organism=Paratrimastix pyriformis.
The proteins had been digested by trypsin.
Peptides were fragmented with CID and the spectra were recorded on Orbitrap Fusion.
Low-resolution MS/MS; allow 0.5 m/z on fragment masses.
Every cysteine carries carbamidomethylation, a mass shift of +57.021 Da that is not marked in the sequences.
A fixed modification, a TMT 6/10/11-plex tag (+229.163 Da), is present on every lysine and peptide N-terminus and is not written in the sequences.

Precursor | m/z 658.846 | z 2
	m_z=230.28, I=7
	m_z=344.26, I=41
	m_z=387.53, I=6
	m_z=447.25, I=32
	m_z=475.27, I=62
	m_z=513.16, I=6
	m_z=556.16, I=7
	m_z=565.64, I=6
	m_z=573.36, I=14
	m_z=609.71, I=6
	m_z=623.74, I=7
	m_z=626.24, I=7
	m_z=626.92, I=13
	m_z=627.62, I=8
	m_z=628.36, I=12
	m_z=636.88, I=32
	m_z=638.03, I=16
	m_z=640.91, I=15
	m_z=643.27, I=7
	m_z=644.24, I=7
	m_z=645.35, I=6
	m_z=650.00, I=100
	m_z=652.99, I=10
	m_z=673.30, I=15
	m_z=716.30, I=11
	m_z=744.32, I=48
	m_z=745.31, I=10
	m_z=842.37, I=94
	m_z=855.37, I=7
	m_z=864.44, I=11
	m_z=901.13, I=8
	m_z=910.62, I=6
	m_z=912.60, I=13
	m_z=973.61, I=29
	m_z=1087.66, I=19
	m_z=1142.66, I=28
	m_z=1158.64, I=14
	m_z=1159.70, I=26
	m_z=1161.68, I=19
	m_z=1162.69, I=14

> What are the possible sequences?
NMPTAPATER
ID confidence: firm, 99%
Other contenders: none close

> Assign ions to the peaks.
344.26 → b1
447.25 → a2
475.27 → b2
556.16 → y5-NH3
573.36 → y5
626.24 → y6-H2O
644.24 → y6
650.00 → parent-H2O(2+)
673.30 → b4
744.32 → b5
842.37 → y8
912.60 → b7
973.61 → y9
1142.66 → b9